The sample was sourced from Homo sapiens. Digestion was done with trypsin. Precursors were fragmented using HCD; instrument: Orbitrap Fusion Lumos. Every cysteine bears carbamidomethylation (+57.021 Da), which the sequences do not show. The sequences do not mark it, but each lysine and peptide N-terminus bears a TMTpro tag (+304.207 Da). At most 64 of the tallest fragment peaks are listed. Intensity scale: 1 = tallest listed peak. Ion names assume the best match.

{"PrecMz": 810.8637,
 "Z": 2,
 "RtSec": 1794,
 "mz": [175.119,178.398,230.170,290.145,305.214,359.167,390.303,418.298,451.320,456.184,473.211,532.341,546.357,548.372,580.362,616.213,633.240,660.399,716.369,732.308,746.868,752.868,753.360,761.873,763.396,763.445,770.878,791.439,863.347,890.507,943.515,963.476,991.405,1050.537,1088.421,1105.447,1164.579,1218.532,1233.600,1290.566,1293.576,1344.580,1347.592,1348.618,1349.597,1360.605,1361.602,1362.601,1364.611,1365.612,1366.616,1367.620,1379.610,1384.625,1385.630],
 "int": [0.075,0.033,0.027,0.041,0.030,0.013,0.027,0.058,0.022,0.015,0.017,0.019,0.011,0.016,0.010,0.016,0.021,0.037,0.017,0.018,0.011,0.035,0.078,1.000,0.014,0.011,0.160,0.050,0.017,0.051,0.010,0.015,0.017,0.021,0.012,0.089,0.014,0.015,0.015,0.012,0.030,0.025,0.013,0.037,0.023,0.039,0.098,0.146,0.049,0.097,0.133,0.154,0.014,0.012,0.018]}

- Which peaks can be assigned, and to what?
  175.119 y1 +R | 290.145 y2 +D | 418.298 b1 +I | 532.341 b2 +N | 660.399 b3 +Q | 791.439 b4 +M | 890.507 b5 +V | 1050.537 b6 +C | 1164.579 b7 +N | 359.167 y3-H3PO4 | 473.211 y4-H3PO4 | 633.240 y5-H3PO4 | 732.308 y6-H3PO4 | 863.347 y7-H3PO4 | 991.405 y8-H3PO4 | 1105.447 y9-H3PO4 | 1233.600 b8-H3PO4 | 1348.618 b9-H3PO4 | 390.303 a1 | 763.445 a4 | 761.873 precursor-H3PO4++ | 305.214 whole tag

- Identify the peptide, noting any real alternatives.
  INQMVCNS(ph)DR (prob. 99%)

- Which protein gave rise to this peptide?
  Retinoblastoma-associated protein (RB1, P06400), residues 848 to 857.

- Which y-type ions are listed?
  y1 and y2.

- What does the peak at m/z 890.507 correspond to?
  m/z 890.507 = b5; the first 5 residues (INQMV), charge 1+.

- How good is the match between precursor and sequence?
  Since the calculated m/z is 810.8634, the error works out to +0.4 ppm.